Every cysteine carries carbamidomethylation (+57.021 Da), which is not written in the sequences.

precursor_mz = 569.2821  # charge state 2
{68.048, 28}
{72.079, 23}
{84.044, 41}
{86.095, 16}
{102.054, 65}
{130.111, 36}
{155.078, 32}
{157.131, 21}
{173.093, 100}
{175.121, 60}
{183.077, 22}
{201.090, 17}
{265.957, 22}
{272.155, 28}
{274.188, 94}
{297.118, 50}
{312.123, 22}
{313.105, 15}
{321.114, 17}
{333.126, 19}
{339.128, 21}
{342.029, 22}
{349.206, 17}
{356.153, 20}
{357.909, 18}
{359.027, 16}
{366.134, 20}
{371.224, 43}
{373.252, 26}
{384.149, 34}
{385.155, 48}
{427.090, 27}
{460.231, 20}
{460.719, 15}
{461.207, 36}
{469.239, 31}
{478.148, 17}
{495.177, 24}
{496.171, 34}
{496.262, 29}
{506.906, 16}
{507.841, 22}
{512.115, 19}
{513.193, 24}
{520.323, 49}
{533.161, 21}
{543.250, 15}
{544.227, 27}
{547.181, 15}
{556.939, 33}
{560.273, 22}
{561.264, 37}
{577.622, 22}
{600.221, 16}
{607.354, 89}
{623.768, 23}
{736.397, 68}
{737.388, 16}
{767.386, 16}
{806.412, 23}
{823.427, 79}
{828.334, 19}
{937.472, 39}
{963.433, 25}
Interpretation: EANSESFVVR 0.99
Mods: none | Molecular formula: C48H76N14O18 | Backbone bonds with an ion: 8 of 9 | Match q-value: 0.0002 | Observed mass: 1136.550 Da | Residues whose order the peaks leave open: E1-A2
Marked peaks: 72.08 immonium V | 84.04 immonium E-H2O | 102.05 a1 | 173.09 a2 | 175.12 y1 | 183.08 b2-H2O | 274.19 y2 | 297.12 b3-H2O | 373.25 y3 | 384.15 b4-H2O | 460.23 y8-H2O++ | 469.24 y8++ | 513.19 b5-H2O | 520.32 y4 | 560.27 precursor-H2O++ | 600.22 b6-H2O | 607.35 y5 | 736.40 y6 | 823.43 y7 | 937.47 y8 | 963.43 b9

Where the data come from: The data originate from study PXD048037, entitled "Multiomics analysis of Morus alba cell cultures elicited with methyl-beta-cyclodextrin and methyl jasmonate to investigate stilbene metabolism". Organism(s): Morus alba. Experimental condition: material: suspension culture cells; extract: total protein, phenol extraction, tryptic digest. Digested with trypsin. Instrument used: 6550 iFunnel Q-TOF LC/MS. Fragmentation used: CID.